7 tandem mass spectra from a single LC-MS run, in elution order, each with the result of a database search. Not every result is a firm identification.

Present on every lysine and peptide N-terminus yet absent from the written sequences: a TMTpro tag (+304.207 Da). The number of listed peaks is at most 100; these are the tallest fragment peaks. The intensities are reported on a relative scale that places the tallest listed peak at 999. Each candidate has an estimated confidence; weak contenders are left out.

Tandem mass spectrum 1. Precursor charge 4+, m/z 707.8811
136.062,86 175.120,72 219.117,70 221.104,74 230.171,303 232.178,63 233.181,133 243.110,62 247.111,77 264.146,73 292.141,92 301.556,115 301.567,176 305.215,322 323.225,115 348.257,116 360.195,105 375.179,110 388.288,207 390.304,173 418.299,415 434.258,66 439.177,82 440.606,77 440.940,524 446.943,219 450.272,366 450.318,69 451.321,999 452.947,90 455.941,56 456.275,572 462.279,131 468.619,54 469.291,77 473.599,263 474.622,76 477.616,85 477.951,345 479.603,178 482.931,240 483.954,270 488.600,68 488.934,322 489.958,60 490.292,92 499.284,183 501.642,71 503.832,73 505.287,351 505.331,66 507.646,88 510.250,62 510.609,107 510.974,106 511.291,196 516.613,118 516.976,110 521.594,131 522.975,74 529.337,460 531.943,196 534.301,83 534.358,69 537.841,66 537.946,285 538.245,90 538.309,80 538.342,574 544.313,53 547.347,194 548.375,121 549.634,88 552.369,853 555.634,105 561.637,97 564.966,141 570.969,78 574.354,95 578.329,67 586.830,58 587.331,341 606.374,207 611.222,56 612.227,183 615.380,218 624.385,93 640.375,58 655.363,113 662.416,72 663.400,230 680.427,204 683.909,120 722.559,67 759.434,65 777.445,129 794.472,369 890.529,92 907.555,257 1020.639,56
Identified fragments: 451.321: y1 +K | 552.369: y2 +T | 680.427: y3 +Q | 794.472: y4 +N | 907.555: y5 +L | 1020.639: y6 +I | 418.299: b1 +I | 505.331: b2 +S | 521.594: b8^3 | 534.358: y2-H2O | 662.416: y3-H2O | 663.400: y3-NH3 | 777.445: y4-NH3 | 890.529: y5-NH3 | 574.354: b3-H3PO4 | 503.832: b4-H3PO4^2 | 587.331: b5-H3PO4^2 | 390.304: a1 | 292.141: PGH internal | 360.195: M[+15.9949]VI internal | 439.177: PGHM[+15.9949] internal | 538.245: PGHM[+15.9949]V internal | 305.215: tag ion
Possible sequences:
* ISS[+79.9663]KS[+79.9663]PGHM[+15.9949]VILNQTK	0.90
Mods: phosphorylation on S3, phosphorylation on S5 and oxidation on M9
Elemental formula: C99[13C]21H207N25[15N]6O39P2S

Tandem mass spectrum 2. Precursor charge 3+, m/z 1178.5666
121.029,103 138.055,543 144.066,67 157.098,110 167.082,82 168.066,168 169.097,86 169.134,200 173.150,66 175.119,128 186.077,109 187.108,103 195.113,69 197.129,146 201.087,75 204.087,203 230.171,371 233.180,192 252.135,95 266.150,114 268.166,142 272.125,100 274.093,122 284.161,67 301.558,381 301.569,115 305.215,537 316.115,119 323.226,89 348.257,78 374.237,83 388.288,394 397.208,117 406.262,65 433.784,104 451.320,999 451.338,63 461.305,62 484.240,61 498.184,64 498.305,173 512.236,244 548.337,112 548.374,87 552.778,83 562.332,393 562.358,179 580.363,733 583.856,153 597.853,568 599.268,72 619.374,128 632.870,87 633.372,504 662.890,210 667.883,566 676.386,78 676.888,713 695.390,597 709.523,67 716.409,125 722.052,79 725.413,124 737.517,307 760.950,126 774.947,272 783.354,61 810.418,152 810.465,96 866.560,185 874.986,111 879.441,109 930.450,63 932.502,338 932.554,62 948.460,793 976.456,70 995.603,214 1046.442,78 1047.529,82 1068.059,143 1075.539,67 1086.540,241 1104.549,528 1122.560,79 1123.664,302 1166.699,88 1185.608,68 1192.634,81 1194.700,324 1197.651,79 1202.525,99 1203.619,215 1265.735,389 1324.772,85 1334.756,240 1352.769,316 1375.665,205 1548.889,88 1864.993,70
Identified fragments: 451.320: y1 +K | 580.363: y2 +E | 695.390: y3 +D | 810.418: y4 +D | 737.517: b1 +K | 866.560: b2 +E | 433.784: b2^2 | 995.603: b3 +E | 498.305: b3^2 | 1123.664: b4 +Q | 562.332: b4^2 | 1194.700: b5 +A | 597.853: b5^2 | 1265.735: b6 +A | 633.372: b6^2 | 1352.769: b7 +S | 676.888: b7^2 | 725.413: b8^2 +P | 1548.889: b9 +V | 774.947: b9^2 | 810.465: b10^2 +A | 874.986: b11^2 +E | 932.502: b12^2 +D | 1068.059: b15^2 +VGD | 562.358: y2-H2O | 879.441: y5-H3PO4 | 1046.442: y6-H3PO4 | 1202.525: y8-H3PO4 | 1334.756: b7-H2O | 667.883: b7-H2O^2 | 716.409: b8-H2O^2 | 709.523: a1 | 1166.699: a5 | 1324.772: a7 | 157.098: VG internal | 169.134: PV-CO internal | 197.129: PV internal | 201.087: AE internal | 266.150: SPV-H2O internal | 268.166: PVA internal | 272.125: DVG internal | 284.161: SPV internal | 316.115: AED internal | 397.208: PVAE internal | 512.236: PVAED internal | 305.215: tag ion
Possible sequences:
* KEEQAASPVAEDVGDVGVS[+79.9663]S[+79.9663]DDEK	0.99
Mods: phosphorylation on S19 and phosphorylation on S20
Elemental formula: C124[13C]21H238N30[15N]6O60P2

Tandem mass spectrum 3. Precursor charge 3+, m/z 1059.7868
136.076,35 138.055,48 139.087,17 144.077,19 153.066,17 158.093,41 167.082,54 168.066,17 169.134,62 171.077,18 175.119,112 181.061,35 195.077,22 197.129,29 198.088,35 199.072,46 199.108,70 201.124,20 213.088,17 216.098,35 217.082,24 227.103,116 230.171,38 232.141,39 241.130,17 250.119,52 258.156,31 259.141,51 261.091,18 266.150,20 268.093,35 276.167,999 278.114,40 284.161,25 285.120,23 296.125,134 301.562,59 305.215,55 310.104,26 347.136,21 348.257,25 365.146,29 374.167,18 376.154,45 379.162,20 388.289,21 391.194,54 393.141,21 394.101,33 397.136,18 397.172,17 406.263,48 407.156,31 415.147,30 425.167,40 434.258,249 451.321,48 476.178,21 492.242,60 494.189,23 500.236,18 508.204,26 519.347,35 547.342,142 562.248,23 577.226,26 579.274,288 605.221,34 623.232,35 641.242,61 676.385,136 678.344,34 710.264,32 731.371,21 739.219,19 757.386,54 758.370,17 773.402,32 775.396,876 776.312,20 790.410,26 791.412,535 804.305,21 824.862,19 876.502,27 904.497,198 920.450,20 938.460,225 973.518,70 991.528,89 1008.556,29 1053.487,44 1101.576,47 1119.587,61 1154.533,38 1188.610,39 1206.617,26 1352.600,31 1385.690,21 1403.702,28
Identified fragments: 175.119: y1 +R | 276.167: y2 +T | 391.194: y3 +D | 492.242: y4 +T | 579.274: y5 +S | 678.344: y6 +V | 775.396: y7 +P | 938.460: y8 +Y | 1053.487: y9 +D | 1154.533: y10 +T | 434.258: b1 +E | 547.342: b2 +I | 676.385: b3 +E | 791.412: b4 +D | 904.497: b5 +L | 991.528: b6 +S | 1119.587: b7 +Q | 1206.617: b8 +S | 158.093: y1-NH3 | 258.156: y2-H2O | 259.141: y2-NH3 | 374.167: y3-NH3 | 562.248: y5-NH3 | 757.386: y7-H2O | 758.370: y7-NH3 | 920.450: y8-H2O | 1352.600: y12-H3PO4 | 773.402: b4-H2O | 973.518: b6-H2O | 1101.576: b7-H2O | 1188.610: b8-H2O | 1403.702: b10-H3PO4 | 406.263: a1 | 519.347: a2 | 876.502: a5 | 169.134: PV-CO internal | 197.129: PV internal | 198.088: SQ-H2O internal | 199.072: TD-H2O internal | 199.108: PE-CO internal | 201.124: LS internal | 216.098: SQ internal | 217.082: TD internal | 227.103: PE internal | 266.150: PVS-H2O internal | 284.161: PVS internal | 376.154: DYP internal | 394.101: S[+79.9663]PE internal | 500.236: PVSTD internal | 739.219: PES[+79.9663]ETD internal | 136.076: imm(Y) | 305.215: tag ion
Possible sequences:
* EIEDLSQSQS[+79.9663]PES[+79.9663]ETDYPVSTDTR	0.90
Mods: phosphorylation on S10 and phosphorylation on S13
Elemental formula: C119[13C]7H200N30[15N]2O59P2

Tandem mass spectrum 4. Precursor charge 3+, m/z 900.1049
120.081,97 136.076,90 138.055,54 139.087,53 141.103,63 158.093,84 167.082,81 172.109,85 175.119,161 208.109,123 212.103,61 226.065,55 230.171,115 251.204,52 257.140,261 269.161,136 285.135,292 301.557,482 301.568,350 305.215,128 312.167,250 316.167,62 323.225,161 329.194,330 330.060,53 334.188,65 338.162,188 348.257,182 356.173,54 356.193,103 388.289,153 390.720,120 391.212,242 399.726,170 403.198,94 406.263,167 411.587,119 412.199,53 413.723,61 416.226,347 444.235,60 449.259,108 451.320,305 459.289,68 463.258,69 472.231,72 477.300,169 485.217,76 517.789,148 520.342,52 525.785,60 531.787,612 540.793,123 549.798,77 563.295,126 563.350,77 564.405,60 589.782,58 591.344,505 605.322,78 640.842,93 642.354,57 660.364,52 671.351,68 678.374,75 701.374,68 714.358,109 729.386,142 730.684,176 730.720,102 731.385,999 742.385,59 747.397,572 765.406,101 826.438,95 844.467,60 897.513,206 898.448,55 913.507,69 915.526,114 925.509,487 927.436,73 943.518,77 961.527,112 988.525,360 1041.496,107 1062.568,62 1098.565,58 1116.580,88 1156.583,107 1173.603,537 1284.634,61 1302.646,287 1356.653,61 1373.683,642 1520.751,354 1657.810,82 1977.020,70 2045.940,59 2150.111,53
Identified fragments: 175.119: y1 +R | 329.194: y3 +PG | 416.226: y4 +S | 563.295: y5 +F | 731.385: y7 +PA | 844.467: y8 +L | 988.525: y10 +SG | 1116.580: y11 +Q | 1173.603: y12 +G | 1302.646: y13 +E | 1373.683: y14 +A | 1520.751: y15 +F | 1657.810: y16 +H | 406.263: b1 +T | 477.300: b2 +A | 591.344: b3 +N | 678.374: b4 +S | 1041.496: b7 +S[+79.9663]PV | 589.782: b8^2 +H | 158.093: y1-NH3 | 312.167: y3-NH3 | 714.358: y7-NH3 | 1098.565: y11-H2O | 1156.583: y12-NH3 | 1284.634: y13-H2O | 1356.653: y14-NH3 | 459.289: b2-H2O | 660.364: b4-H2O | 747.397: b5-H3PO4 | 943.518: b7-H3PO4 | 540.793: b8-H3PO4^2 | 563.350: a3 | 257.140: HF-CO internal | 285.135: HF internal | 316.167: PAF internal | 334.188: PVH internal | 356.173: HFA internal | 403.198: PAFS internal | 485.217: HFAE internal | 120.081: imm(F) | 305.215: tag ion
Possible sequences:
* TANSS[+79.9663]PVHFAEGQSGLPAFSPGR	0.98
Mods: phosphorylation on S5
Elemental formula: C109[13C]7H178N31[15N]2O39P

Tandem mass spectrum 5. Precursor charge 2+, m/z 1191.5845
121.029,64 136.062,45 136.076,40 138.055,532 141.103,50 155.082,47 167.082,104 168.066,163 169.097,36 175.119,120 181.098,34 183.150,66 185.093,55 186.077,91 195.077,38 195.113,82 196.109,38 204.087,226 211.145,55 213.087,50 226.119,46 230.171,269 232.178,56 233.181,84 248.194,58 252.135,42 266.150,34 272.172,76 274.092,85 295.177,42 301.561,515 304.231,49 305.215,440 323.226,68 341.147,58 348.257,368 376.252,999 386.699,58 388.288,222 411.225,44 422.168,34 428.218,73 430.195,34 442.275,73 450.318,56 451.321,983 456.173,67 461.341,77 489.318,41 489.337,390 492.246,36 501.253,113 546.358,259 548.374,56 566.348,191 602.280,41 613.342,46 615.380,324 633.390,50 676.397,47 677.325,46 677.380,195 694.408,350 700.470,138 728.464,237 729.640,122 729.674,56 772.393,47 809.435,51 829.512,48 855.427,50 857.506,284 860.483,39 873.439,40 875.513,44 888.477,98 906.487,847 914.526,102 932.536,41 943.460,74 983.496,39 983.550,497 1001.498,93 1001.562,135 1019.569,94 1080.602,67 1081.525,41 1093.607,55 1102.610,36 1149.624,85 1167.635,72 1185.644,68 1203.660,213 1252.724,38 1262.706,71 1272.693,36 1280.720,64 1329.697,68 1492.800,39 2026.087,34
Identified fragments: 451.321: y1 +K | 566.348: y2 +D | 694.408: y3 +Q | 809.435: y4 +D | 906.487: y5 +P | 1019.569: y6 +L | 1203.660: y8 +PS | 376.252: b1 +A | 489.337: b2 +L | 546.358: b3 +G | 676.397: y3-H2O | 677.380: y3-NH3 | 888.477: y5-H2O | 1001.562: y6-H2O | 1185.644: y8-H2O | 677.325: y9-NH3^2 | 1329.697: y10-H3PO4 | 615.380: b4-H3PO4 | 728.464: b5-H3PO4 | 857.506: b6-H3PO4 | 914.526: b7-H3PO4 | 1081.525: b8-H3PO4 | 348.257: a1 | 461.341: a2 | 167.082: PS-H2O internal | 183.150: LP-CO internal | 185.093: PS internal | 211.145: LP internal | 213.087: PD internal | 341.147: PDQ internal | 456.173: PDQD internal | 305.215: tag ion
Possible sequences:
* ALGS[+79.9663]LEGS[+79.9663]PSLPDQDK	0.80
* ALGSLEGS[+79.9663]PS[+79.9663]LPDQDK	0.10
* ALGS[+79.9663]LEGSPS[+79.9663]LPDQDK	0.05
The peaks do not settle the modification site.

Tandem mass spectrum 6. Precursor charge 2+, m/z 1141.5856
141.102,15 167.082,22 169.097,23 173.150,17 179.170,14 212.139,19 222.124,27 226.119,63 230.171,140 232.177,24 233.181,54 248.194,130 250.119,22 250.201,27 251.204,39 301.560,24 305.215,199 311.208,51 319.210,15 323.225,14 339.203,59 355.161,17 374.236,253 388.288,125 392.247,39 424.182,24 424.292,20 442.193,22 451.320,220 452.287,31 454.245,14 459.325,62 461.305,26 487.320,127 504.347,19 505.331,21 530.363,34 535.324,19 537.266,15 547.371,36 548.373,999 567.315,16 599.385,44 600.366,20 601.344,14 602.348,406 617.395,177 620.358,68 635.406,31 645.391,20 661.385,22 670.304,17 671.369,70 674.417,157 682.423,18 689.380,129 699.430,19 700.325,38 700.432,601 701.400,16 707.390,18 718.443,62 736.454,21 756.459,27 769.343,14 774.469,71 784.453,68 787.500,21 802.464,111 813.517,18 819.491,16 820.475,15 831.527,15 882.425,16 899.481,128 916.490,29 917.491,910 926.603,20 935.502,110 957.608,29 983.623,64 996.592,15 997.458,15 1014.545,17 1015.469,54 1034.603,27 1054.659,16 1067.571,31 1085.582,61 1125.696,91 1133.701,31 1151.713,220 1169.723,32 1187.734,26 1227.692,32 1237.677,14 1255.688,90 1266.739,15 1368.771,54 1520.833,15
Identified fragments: 451.320: y1 +K | 548.373: y2 +P | 700.325: b3 +S[+79.9663]LD | 1015.469: b6 +SLD | 530.363: y2-H2O | 617.395: y3-H3PO4 | 718.443: y4-H3PO4 | 831.527: y5-H3PO4 | 1169.723: y9-H3PO4 | 699.430: y11-H3PO4^2 | 487.320: b2-H3PO4 | 602.348: b3-H3PO4 | 689.380: b4-H3PO4 | 769.343: b4-H2O | 802.464: b5-H3PO4 | 882.425: b5-H2O | 917.491: b6-H3PO4 | 997.458: b6-H2O | 1014.545: b7-H3PO4 | 1085.582: b8-H3PO4 | 1255.688: b10-H3PO4 | 1368.771: b11-H3PO4 | 141.102: PA-CO internal | 169.097: PA internal | 226.119: PAG internal | 339.203: PAGL internal | 452.287: PAGLL internal | 305.215: tag ion
Possible sequences:
* S[+79.9663]LDSLDPAGLLTS[+79.9663]PK	0.75
* SLDS[+79.9663]LDPAGLLTS[+79.9663]PK	0.10
* S[+79.9663]LDSLDPAGLLT[+79.9663]SPK	0.10
The peaks do not settle the modification site.

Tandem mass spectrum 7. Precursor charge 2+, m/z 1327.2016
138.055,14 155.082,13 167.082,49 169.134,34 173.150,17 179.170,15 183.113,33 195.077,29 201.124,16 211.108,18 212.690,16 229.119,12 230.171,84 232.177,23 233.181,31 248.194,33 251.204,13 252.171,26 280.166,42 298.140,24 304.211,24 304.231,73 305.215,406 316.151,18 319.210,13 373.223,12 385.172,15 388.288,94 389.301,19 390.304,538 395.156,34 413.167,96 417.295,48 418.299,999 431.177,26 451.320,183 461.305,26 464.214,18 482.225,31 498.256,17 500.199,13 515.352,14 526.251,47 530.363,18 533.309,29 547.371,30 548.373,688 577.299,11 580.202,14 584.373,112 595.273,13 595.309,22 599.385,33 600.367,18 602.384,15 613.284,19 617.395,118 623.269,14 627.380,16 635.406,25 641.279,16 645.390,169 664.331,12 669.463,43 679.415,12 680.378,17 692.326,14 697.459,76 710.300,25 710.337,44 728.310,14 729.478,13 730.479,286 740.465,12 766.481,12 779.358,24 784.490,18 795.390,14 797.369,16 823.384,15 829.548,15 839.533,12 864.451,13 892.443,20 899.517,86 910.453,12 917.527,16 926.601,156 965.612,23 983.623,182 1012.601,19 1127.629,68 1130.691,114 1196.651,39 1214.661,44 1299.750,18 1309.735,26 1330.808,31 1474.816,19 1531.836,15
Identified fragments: 451.320: y1 +K | 548.373: y2 +P | 418.299: b1 +L | 515.352: b2 +P | 602.384: b3 +S | 530.363: y2-H2O | 617.395: y3-H3PO4 | 730.479: y4-H3PO4 | 829.548: y5-H3PO4 | 926.601: y6-H3PO4 | 983.623: y7-H3PO4 | 1130.691: y8-H3PO4 | 1330.808: y10-H3PO4 | 584.373: b3-H2O | 697.459: b4-H2O | 784.490: b5-H3PO4 | 864.451: b5-H2O | 899.517: b6-H3PO4 | 1012.601: b7-H3PO4 | 1127.629: b8-H3PO4 | 1214.661: b9-H3PO4 | 1474.816: b11-H3PO4 | 1531.836: b12-H3PO4 | 390.304: a1 | 155.082: GP internal | 183.113: SI-H2O internal | 201.124: SI internal | 229.119: DL internal | 298.140: LDS-H2O internal | 316.151: LDS internal | 431.177: DLDS internal | 580.202: PSIS[+79.9663]D internal | 305.215: tag ion
Possible sequences:
* LPSIS[+79.9663]DLDSIFGPVLS[+79.9663]PK	0.55
* LPS[+79.9663]ISDLDSIFGPVLS[+79.9663]PK	0.45
The peaks do not settle the modification site.

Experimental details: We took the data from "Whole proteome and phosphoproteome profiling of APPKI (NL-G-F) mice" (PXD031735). The sample under study is from Mus musculus. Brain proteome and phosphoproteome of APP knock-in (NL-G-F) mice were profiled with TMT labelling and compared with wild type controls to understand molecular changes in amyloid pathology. Experimental condition: material: brain. Peptides were generated by digestion with trypsin. Tandem mass spectra were obtained on Q Exactive HF by means of HCD fragmentation.